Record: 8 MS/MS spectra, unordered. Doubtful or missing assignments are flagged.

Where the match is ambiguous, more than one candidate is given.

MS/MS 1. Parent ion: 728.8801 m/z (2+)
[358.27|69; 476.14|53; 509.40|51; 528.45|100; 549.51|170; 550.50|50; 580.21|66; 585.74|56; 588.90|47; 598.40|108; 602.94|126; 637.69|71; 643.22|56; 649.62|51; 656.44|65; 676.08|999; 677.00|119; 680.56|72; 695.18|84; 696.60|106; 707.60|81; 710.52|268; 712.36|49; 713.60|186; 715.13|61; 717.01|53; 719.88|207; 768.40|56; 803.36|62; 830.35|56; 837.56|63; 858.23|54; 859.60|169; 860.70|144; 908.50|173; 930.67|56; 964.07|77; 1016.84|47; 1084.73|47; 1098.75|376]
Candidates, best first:
- SEAAPAAPAAAPPAEK(+8.01) | 0.85
- something unlisted | 0.15
Share of listed intensity explained: 31% | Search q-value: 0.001 | Protein: Histone H1.2 (H1-2, P15864) | Protein positions: 2-17 | Observed mass: 1455.746 Da
What each peak is:
[358.27|69 ?; 476.14|53 ?; 509.40|51 b6-H2O; 528.45|100 ?; 549.51|170 y5; 550.50|50 y5 13C; 580.21|66 ?; 585.74|56 ?; 588.90|47 ?; 598.40|108 b7; 602.94|126 ?; 637.69|71 ?; 643.22|56 ?; 649.62|51 ?; 656.44|65 ?; 676.08|999 ?; 677.00|119 ?; 680.56|72 ?; 695.18|84 ?; 696.60|106 ?; 707.60|81 ?; 710.52|268 ?; 712.36|49 ?; 713.60|186 ?; 715.13|61 ?; 717.01|53 ?; 719.88|207 prec-H2O 2+; 768.40|56 ?; 803.36|62 ?; 830.35|56 ?; 837.56|63 b10; 858.23|54 ?; 859.60|169 y9; 860.70|144 ?; 908.50|173 b11; 930.67|56 y10; 964.07|77 ?; 1016.84|47 ?; 1084.73|47 b13-H2O; 1098.75|376 y12]

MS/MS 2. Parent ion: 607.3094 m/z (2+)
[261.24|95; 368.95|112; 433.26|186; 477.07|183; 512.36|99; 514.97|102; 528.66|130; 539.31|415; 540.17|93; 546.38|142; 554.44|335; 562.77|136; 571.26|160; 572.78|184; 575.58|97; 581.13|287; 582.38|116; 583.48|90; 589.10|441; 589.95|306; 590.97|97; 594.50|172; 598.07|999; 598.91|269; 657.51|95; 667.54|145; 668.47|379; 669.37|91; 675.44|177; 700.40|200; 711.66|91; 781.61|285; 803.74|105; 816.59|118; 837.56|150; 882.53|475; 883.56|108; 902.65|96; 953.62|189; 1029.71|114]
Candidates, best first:
- M(+15.99)LATLEPEQR(+10.01) | 0.99
Share of listed intensity explained: 46% | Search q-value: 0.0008 | Protein: Delta-1-pyrroline-5-carboxylate synthase (Aldh18a1, Q9Z110) | Protein positions: 376-385 | Observed mass: 1212.604 Da
What each peak is:
[261.24|95 b2; 368.95|112 ?; 433.26|186 b4; 477.07|183 ?; 512.36|99 ?; 514.97|102 ?; 528.66|130 ?; 539.31|415 y4; 540.17|93 y4 13C; 546.38|142 b5; 554.44|335 ?; 562.77|136 ?; 571.26|160 ?; 572.78|184 ?; 575.58|97 ?; 581.13|287 ?; 582.38|116 ?; 583.48|90 ?; 589.10|441 ?; 589.95|306 ?; 590.97|97 ?; 594.50|172 ?; 598.07|999 prec-H2O 2+; 598.91|269 ?; 657.51|95 ?; 667.54|145 ?; 668.47|379 y5; 669.37|91 y5 13C; 675.44|177 b6; 700.40|200 ?; 711.66|91 ?; 781.61|285 y6; 803.74|105 ?; 816.59|118 ?; 837.56|150 ?; 882.53|475 y7; 883.56|108 y7 13C; 902.65|96 ?; 953.62|189 y8; 1029.71|114 b9]

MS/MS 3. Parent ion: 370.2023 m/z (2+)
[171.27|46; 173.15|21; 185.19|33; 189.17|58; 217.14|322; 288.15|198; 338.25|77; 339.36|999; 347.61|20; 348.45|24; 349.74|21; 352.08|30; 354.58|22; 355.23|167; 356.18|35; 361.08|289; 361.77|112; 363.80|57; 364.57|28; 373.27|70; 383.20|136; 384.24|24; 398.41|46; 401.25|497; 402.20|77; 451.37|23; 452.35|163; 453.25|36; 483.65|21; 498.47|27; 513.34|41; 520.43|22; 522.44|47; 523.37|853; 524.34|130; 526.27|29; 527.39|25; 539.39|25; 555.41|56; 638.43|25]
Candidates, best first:
- TDAIPGR(+10.01) | 0.99
Share of listed intensity explained: 80% | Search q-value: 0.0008 | Observed mass: 738.390 Da
What each peak is:
[171.27|46 ?; 173.15|21 ?; 185.19|33 y1; 189.17|58 a2; 217.14|322 b2; 288.15|198 b3; 338.25|77 ?; 339.36|999 y3; 347.61|20 ?; 348.45|24 ?; 349.74|21 ?; 352.08|30 ?; 354.58|22 ?; 355.23|167 ?; 356.18|35 ?; 361.08|289 prec-H2O 2+; 361.77|112 ?; 363.80|57 ?; 364.57|28 ?; 373.27|70 a4; 383.20|136 b4-H2O; 384.24|24 b4-H2O 13C; 398.41|46 ?; 401.25|497 b4; 402.20|77 b4 13C; 451.37|23 ?; 452.35|163 y4; 453.25|36 y4 13C; 483.65|21 ?; 498.47|27 ?; 513.34|41 ?; 520.43|22 ?; 522.44|47 ?; 523.37|853 y5; 524.34|130 y5 13C; 526.27|29 ?; 527.39|25 ?; 539.39|25 ?; 555.41|56 b6; 638.43|25 y6]

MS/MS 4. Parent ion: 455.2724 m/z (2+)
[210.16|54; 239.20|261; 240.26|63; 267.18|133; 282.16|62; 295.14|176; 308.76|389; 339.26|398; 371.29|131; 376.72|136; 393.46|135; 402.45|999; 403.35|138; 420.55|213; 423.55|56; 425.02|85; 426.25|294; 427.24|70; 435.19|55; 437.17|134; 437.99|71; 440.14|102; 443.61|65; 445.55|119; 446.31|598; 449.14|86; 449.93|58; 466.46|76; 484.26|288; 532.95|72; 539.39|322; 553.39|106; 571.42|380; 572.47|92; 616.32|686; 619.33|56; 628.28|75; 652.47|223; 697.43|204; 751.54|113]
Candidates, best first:
- GTVLLSGPR(+10.01) | 0.99
Share of listed intensity explained: 44% | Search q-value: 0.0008 | Protein: Large ribosomal subunit protein eL18 (Rpl18, P35980) | Protein positions: 135-143 | Observed mass: 908.530 Da
What each peak is:
[210.16|54 ?; 239.20|261 ?; 240.26|63 ?; 267.18|133 ?; 282.16|62 y2; 295.14|176 ?; 308.76|389 ?; 339.26|398 y3; 371.29|131 b4; 376.72|136 ?; 393.46|135 ?; 402.45|999 ?; 403.35|138 ?; 420.55|213 ?; 423.55|56 ?; 425.02|85 ?; 426.25|294 y4; 427.24|70 y4 13C; 435.19|55 ?; 437.17|134 ?; 437.99|71 ?; 440.14|102 ?; 443.61|65 ?; 445.55|119 ?; 446.31|598 prec-H2O 2+; 449.14|86 ?; 449.93|58 ?; 466.46|76 b5-H2O; 484.26|288 b5; 532.95|72 ?; 539.39|322 y5; 553.39|106 b6-H2O; 571.42|380 b6; 572.47|92 b6 13C; 616.32|686 ?; 619.33|56 ?; 628.28|75 b7; 652.47|223 y6; 697.43|204 a8; 751.54|113 y7]

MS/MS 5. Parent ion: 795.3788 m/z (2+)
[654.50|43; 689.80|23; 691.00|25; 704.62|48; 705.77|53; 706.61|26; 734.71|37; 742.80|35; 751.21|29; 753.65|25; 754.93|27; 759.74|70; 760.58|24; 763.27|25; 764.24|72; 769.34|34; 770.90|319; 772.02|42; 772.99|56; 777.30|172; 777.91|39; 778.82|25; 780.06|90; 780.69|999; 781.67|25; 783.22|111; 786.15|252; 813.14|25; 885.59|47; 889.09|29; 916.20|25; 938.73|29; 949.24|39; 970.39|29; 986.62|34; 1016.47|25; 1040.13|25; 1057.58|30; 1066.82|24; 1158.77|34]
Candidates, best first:
- EGTGSTATSSGSAGGAVGK(+8.01) | 0.55
- something unlisted | 0.45
Observed mass: 1588.743 Da
What each peak is:
[654.50|43 y8; 689.80|23 ?; 691.00|25 ?; 704.62|48 ?; 705.77|53 ?; 706.61|26 ?; 734.71|37 ?; 742.80|35 ?; 751.21|29 ?; 753.65|25 ?; 754.93|27 ?; 759.74|70 ?; 760.58|24 ?; 763.27|25 ?; 764.24|72 ?; 769.34|34 ?; 770.90|319 ?; 772.02|42 ?; 772.99|56 ?; 777.30|172 ?; 777.91|39 ?; 778.82|25 ?; 780.06|90 ?; 780.69|999 ?; 781.67|25 ?; 783.22|111 ?; 786.15|252 prec-H2O 2+; 813.14|25 ?; 885.59|47 y11; 889.09|29 ?; 916.20|25 ?; 938.73|29 ?; 949.24|39 ?; 970.39|29 ?; 986.62|34 y12; 1016.47|25 ?; 1040.13|25 ?; 1057.58|30 y13; 1066.82|24 ?; 1158.77|34 y14]

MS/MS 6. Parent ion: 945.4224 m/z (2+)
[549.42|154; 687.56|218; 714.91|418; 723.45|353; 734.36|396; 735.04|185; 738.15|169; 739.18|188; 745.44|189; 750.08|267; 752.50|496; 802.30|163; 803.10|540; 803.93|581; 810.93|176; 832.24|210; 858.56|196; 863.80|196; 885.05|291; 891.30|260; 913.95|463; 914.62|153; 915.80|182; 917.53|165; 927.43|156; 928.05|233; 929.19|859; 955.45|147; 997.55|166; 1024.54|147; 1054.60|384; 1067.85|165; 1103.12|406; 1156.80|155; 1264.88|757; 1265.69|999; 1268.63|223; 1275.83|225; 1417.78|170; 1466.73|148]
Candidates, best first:
- NYM(+15.99)SNPSYNYEIVNR(+10.01) | 0.40
- something unlisted | 0.60
Observed mass: 1888.830 Da
What each peak is:
[549.42|154 ?; 687.56|218 ?; 714.91|418 ?; 723.45|353 b6; 734.36|396 ?; 735.04|185 ?; 738.15|169 ?; 739.18|188 ?; 745.44|189 ?; 750.08|267 ?; 752.50|496 ?; 802.30|163 ?; 803.10|540 ?; 803.93|581 ?; 810.93|176 ?; 832.24|210 ?; 858.56|196 ?; 863.80|196 ?; 885.05|291 ?; 891.30|260 ?; 913.95|463 ?; 914.62|153 ?; 915.80|182 ?; 917.53|165 y7; 927.43|156 ?; 928.05|233 ?; 929.19|859 ?; 955.45|147 b8-H2O; 997.55|166 ?; 1024.54|147 ?; 1054.60|384 ?; 1067.85|165 ?; 1103.12|406 ?; 1156.80|155 ?; 1264.88|757 y10; 1265.69|999 ?; 1268.63|223 ?; 1275.83|225 ?; 1417.78|170 ?; 1466.73|148 ?]

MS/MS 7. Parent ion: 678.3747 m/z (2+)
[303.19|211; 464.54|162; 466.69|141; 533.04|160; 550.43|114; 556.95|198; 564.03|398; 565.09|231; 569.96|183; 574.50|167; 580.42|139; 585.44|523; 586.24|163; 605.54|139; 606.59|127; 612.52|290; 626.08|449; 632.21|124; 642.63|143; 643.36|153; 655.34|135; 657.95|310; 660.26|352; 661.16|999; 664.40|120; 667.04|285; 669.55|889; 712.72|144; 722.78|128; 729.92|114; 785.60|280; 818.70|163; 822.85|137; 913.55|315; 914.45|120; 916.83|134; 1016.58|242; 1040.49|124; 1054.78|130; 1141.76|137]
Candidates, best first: unidentified
Observed mass: 1354.735 Da

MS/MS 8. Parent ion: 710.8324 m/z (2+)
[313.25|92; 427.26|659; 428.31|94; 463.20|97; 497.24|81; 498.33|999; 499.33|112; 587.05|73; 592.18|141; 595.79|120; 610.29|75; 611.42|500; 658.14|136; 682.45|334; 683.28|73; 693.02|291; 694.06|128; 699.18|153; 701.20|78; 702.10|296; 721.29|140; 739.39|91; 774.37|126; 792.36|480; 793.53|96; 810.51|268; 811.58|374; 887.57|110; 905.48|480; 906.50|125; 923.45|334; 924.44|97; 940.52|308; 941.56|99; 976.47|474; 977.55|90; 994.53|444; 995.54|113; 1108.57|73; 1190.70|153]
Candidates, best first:
- ETSYEEALANQR(+10.01) | 0.99
Share of listed intensity explained: 88% | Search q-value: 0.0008 | Protein: Ribosome-binding protein 1 (Rrbp1, Q99PL5) | Protein positions: 35-46 | Observed mass: 1419.650 Da
What each peak is:
[313.25|92 y2; 427.26|659 y3; 428.31|94 y3 13C; 463.20|97 b4-H2O; 497.24|81 ?; 498.33|999 y4; 499.33|112 y4 13C; 587.05|73 y10-H2O 2+; 592.18|141 b5-H2O; 595.79|120 y10 2+; 610.29|75 b5; 611.42|500 y5; 658.14|136 ?; 682.45|334 y6; 683.28|73 y6 13C; 693.02|291 ?; 694.06|128 ?; 699.18|153 ?; 701.20|78 ?; 702.10|296 prec-H2O 2+; 721.29|140 b6-H2O; 739.39|91 b6; 774.37|126 ?; 792.36|480 b7-H2O; 793.53|96 b7-H2O 13C; 810.51|268 b7; 811.58|374 y7; 887.57|110 ?; 905.48|480 b8-H2O; 906.50|125 b8-H2O 13C; 923.45|334 b8; 924.44|97 b8 13C; 940.52|308 y8; 941.56|99 y8 13C; 976.47|474 b9-H2O; 977.55|90 b9-H2O 13C; 994.53|444 b9; 995.54|113 b9 13C; 1108.57|73 b10; 1190.70|153 y10]

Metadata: This one is from Mus musculus. RNA pull-down to identify proteins binding the lncRNA Pax6os1 in the mouse insulinoma beta cell line MIN6. In vitro transcribed aptamer-tagged Pax6os1 or a control Slc16a1 3' UTR RNA was incubated with heavy or light SILAC-labelled MIN6 lysates respectively, and the eluates were mixed and analysed in two replicate sets. Conditions of this sample: strain: MIN6; material: cell lysate; treatment: RNA pull-down; bait: Pax6os1 (heavy) mixed with Slc16a1 3' UTR control (light). Digestion enzyme: trypsin. Peptides were fragmented with CID and the spectra were recorded on Orbitrap Fusion. The fragment scans are low resolution (about ±0.5 m/z).